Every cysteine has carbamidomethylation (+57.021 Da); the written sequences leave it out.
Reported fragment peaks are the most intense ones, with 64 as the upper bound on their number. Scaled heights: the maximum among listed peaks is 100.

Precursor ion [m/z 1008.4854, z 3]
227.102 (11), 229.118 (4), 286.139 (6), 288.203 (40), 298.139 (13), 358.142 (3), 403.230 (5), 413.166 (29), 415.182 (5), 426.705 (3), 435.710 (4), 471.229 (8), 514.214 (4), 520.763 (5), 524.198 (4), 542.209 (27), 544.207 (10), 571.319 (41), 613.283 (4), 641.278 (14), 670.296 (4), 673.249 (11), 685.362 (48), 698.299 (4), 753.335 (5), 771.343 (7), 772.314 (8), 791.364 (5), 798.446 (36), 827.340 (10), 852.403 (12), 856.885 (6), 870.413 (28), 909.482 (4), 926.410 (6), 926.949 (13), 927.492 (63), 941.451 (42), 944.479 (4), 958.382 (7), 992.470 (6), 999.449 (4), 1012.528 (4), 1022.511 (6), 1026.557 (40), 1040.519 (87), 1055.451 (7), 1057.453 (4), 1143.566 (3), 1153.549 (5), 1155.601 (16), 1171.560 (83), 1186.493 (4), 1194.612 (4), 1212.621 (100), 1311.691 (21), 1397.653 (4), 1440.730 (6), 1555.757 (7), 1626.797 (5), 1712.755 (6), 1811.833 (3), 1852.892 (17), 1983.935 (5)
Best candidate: IHTSACTVAVMPEADEVGEVEINPADLR [almost certain, 99%]
Molecular formula: C127H207N35O46S2
Theoretical neutral mass: 3022.4376 Da
Precursor error: -1.1 ppm
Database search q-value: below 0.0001
Protein: Peptide chain release factor 1 (prfA, A0AAE5ZHF3)
Position in protein: 196-223
Organism: Cupriavidus necator
Residues whose order the peaks leave open: I1-C6, P12-E13, P24-A25, L27-R28
Peak identities: 288.203 (y2) | 403.230 (y3) | 571.319 (y5) | 685.362 (y6) | 798.446 (y7) | 927.492 (y8) | 1026.557 (y9) | 1155.601 (y10) | 1212.621 (y11) | 1311.691 (y12) | 1440.730 (y13) | 1555.757 (y14) | 1626.797 (y15) | 1852.892 (y17) | 926.949 (y17^2+) | 1983.935 (y18) | 992.470 (y18^2+) | 670.296 (b6) | 771.343 (b7) | 870.413 (b8) | 435.710 (b8^2+) | 941.451 (b9) | 471.229 (b9^2+) | 1040.519 (b10) | 520.763 (b10^2+) | 1171.560 (b11) | 1397.653 (b13) | 1712.755 (b16) | 856.885 (b16^2+) | 1811.833 (b17) | 999.449 (b19^2+) | 909.482 (y8-H2O) | 1194.612 (y11-H2O) | 753.335 (b7-H2O) | 852.403 (b8-H2O) | 426.705 (b8-H2O^2+) | 1022.511 (b10-H2O) | 1153.549 (b11-H2O) | 1012.528 (a10) | 1143.566 (a11) | 227.102 (int. PE) | 229.118 (int. EV) | 286.139 (int. EVG) | 298.139 (int. PEA) | 358.142 (int. MPE) | 413.166 (int. PEAD) | 415.182 (int. ADEV) | 542.209 (int. PEADE) | 641.278 (int. PEADEV)

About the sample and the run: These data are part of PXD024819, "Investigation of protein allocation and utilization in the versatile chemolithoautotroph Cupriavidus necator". The sample originates from Cupriavidus necator H16. The study asks how the chemolithoautotroph Cupriavidus necator H16 allocates its proteome across growth conditions. Cells were grown in chemostats limited by fructose, formate, succinate or ammonium, with the dilution (growth) rate raised stepwise from 0.05 to 0.25 per hour. Steady-state proteomes were quantified label-free and used to constrain a resource balance analysis model. Sample conditions: strain: H16 (DSM 428); genome: GCA_000009285.2; material: whole cells; setting: chemostat steady state; medium: minimal medium, ammonium limitation (fructose carbon source); dilution rate: 0.20 per hour. Proteolysis: trypsin. MS2 spectra: HCD, acquired on Q Exactive HF.